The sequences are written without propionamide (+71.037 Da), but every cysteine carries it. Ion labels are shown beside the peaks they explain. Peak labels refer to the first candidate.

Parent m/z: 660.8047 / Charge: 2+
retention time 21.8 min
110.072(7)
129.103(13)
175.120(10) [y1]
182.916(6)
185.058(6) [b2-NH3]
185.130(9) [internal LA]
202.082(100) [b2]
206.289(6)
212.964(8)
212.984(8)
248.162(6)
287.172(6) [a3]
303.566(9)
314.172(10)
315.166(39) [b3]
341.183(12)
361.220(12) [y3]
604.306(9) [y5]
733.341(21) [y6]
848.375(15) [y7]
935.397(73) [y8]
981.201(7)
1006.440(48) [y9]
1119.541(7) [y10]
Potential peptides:
  SNLASDEQDSVR: very high, 99%
Modified residues: none | Elemental formula: C51H85N17O24 | Error: -0.4 ppm | Explained intensity: 79% | Bond coverage: 8 of 11 | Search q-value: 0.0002 | Termini: one end was not made by the enzyme | Order not shown by the fragments: S1-N2, Q8-D9, S10-V11

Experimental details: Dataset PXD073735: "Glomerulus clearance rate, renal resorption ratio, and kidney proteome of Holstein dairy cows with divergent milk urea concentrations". Source species: Bos taurus. The sample: strain: German Holstein; material: kidney cortex and medulla; medium: total mixed ration, 15% crude protein. The peptides result from digestion with trypsin. Instrument for these spectra: Q Exactive HF.